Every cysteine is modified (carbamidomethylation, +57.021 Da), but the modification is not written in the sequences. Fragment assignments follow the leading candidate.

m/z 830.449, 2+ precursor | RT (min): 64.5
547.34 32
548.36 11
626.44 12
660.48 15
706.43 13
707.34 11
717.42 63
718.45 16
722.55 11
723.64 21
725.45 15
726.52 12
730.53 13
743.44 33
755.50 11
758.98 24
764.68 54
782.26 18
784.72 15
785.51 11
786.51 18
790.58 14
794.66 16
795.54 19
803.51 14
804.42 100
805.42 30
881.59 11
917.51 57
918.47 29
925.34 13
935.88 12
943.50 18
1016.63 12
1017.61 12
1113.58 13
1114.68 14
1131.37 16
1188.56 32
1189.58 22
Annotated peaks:
547.34: y5
548.36: y5 13C
660.48: y6
717.42: y7
718.45: y7 13C
725.45: b8-18
730.53: y15^2
743.44: b8
804.42: y8
805.42: y8 13C
917.51: y9
918.47: y9 13C
943.50: b10
1016.63: y10
1113.58: b12
1188.56: y12
1189.58: y12 13C
Potential peptides:
1) SLSALGDVISGLAQNSK	99%
Formula: C70H122N20O26; Monoisotopic mass: 1658.8839 Da; Backbone bonds with an ion: 8 of 16

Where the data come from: Sample from Trypanosoma cruzi Dm28c. The study looks for protein interactors of the mRNA export factors TcSub2 and TceIF4AIII in Trypanosoma cruzi, to find new parts of the trypanosome mRNA maturation and export machinery. Each bait purification is paired with a wild-type control purification. Recorded for this sample: strain: Dm28c; genotype: wild type. The protease here was trypsin. Run on LTQ Orbitrap XL ETD. The fragment scans are low resolution (about ±0.5 m/z).